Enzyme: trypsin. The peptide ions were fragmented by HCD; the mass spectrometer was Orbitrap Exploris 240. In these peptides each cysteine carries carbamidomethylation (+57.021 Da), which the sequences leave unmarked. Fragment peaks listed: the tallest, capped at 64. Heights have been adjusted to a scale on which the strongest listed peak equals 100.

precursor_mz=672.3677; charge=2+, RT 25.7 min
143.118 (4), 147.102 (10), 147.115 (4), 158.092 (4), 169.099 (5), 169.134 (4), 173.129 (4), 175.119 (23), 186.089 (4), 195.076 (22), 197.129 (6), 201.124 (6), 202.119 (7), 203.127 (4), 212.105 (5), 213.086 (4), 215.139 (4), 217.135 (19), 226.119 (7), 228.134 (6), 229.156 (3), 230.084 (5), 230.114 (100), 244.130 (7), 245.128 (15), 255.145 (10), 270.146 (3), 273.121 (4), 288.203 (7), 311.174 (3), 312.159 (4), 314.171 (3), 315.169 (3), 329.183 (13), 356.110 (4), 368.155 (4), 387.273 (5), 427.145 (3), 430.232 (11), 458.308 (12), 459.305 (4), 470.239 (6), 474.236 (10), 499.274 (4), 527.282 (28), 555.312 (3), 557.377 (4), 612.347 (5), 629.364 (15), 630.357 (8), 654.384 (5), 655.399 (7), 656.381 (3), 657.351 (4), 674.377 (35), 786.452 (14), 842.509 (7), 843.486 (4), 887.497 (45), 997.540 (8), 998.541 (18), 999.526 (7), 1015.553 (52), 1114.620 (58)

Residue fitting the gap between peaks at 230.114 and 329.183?
The residue mass of valine (V) is 99.068, which matches the gap of 99.069.

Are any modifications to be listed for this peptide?
No.

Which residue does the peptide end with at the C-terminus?
The residue is arginine (R).

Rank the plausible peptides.
TQVQTDNVAVLR
Confidence in the match: firm

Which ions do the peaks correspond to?
158.09 = y1-NH3, 175.12 = y1, 202.12 = a2, 212.11 = b2-H2O, 213.09 = b2-NH3, 228.13 = internal QV, 230.11 = b2, 288.20 = y2, 311.17 = b3-H2O, 312.16 = b3-NH3, 329.18 = b3, 387.27 = y3, 458.31 = y4, 499.27 = y9-H2O++, 557.38 = y5, 786.45 = y7, 887.50 = y8, 997.54 = y9-H2O, 1015.55 = y9, 1114.62 = y10